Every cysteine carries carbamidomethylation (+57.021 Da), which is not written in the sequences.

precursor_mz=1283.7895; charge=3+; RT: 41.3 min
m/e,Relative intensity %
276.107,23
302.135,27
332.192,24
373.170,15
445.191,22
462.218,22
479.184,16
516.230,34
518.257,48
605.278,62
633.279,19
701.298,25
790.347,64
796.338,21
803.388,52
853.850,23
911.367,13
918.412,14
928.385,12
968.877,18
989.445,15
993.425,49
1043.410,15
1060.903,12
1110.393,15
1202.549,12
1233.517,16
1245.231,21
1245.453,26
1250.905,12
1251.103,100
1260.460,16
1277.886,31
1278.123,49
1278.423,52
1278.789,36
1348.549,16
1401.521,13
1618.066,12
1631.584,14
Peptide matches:
#1 KPEVEDDDDNEDDDS(+79.97)DDDDKDDDEADGLDGEAGGK	0.90
Formula: C144H214N39O83P
Intensity explained: 36%
Bonds covered: 16 of 34
Residues the ladder does not order: K1-D8, N10-D12, S15-D16, K20-D21, D23-E24, G27-L28, G30-E31, A32-K35
Interpreted peaks: 332.192: y4, 518.257: y6, 633.279: y7, 796.338: y16++, 803.388: y9, 853.850: y17++, 911.367: y18++, 918.412: y10, 928.385: b8, 968.877: y19++, 989.445: y11, 1043.410: b9, 1060.903: y21-H3PO4++, 1233.517: y13, 1278.123: p-NH3+++, 1348.549: y14, 1401.521: b12, 1631.584: b14

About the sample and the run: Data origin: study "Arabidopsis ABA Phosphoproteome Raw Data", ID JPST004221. Derived from Arabidopsis thaliana. Experimental condition: strain: Col-0; genotype: wild type; material: root; treatment: abscisic acid (ABA); dose: 50 µM; time: 0 min; extract: phosphopeptide enrichment (HAMMOC). Digestion of the proteins employed trypsin. Fragmentation: HCD; instrument: Q Exactive.